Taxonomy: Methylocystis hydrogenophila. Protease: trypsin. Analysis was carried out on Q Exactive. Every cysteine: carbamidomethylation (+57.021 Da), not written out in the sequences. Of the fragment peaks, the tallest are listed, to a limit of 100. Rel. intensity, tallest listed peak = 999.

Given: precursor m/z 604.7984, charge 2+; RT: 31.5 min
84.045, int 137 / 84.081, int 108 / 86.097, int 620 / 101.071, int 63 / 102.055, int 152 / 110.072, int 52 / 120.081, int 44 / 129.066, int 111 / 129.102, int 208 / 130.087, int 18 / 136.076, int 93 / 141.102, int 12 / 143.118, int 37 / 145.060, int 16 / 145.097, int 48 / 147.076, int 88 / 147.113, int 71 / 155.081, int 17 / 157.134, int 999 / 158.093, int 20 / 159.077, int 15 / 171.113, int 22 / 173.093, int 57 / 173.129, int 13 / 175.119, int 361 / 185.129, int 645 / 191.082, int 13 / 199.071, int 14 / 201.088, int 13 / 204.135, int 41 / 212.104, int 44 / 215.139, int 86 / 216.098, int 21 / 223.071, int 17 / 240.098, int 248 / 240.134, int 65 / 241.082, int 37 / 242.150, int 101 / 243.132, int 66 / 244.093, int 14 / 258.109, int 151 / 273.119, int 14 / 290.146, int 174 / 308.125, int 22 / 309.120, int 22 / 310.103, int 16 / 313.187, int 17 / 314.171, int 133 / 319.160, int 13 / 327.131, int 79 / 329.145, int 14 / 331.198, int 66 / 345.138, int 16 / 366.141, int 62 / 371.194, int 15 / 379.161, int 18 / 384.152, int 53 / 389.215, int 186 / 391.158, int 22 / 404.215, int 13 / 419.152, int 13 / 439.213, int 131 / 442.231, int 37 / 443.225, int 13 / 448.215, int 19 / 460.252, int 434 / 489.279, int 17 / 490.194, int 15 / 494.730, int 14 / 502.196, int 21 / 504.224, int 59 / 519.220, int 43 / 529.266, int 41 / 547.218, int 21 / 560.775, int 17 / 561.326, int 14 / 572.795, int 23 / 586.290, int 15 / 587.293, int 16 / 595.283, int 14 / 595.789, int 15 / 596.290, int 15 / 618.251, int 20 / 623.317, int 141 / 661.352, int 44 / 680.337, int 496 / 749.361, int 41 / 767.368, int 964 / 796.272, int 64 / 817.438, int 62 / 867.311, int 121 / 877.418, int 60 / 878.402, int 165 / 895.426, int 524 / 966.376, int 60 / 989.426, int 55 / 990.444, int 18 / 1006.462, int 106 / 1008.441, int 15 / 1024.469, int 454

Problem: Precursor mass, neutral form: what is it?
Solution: The value is 1207.582 Da, the product of (m/z − 1.00728) and 2.

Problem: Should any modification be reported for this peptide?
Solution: No, nothing to report.

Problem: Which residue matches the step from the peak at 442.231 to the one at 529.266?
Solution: That is a gap of 87.035, so it matches serine (S) (residue mass 87.032).

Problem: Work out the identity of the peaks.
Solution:
175.119 → y(1) +R
290.146 → y(2) +D
389.215 → y(3) +V
460.252 → y(4) +A
623.317 → y(5) +Y
680.337 → y(6) +G
767.368 → y(7) +S
895.426 → y(8) +Q
448.215 → y(8) 2+
1024.469 → y(9) +E
185.129 → b(2) +AL
314.171 → b(3) +E
442.231 → b(4) +Q
529.266 → b(5) +S
586.290 → b(6) +G
158.093 → y(1)-NH3
273.119 → y(2)-NH3
443.225 → y(4)-NH3
877.418 → y(8)-H2O
878.402 → y(8)-NH3
439.213 → y(8)-H2O 2+
1006.462 → y(9)-H2O
504.224 → y(9)-NH3 2+
157.134 → a(2)
595.789 → precursor-H2O 2+
596.290 → precursor-NH3 2+
143.118 → int(AV-CO)
145.060 → int(SG)
171.113 → int(AV)
215.139 → int(LE-CO)
216.098 → int(QS)
240.098 → int(EQ-H2O)
243.132 → int(LE)
258.109 → int(EQ)
308.125 → int(SGY)
327.131 → int(EQS-H2O)
345.138 → int(EQS)
371.194 → int(LEQ)
379.161 → int(SGYA)
84.045 → imm(E-H2O)
86.097 → imm(L/I)
101.071 → imm(Q)
102.055 → imm(E)
136.076 → imm(Y)

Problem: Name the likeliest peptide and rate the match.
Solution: ALEQSGYAVDR (confidence 0.99)

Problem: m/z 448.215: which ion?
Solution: Peak at m/z 448.215, assigned y(8) 2+: the last 8 residues (QSGYAVDR), charge 2+.

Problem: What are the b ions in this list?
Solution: b2, b3, b4, b5 and b6.

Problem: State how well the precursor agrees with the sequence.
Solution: A theoretical m/z of 604.7989 puts the error at -0.9 ppm.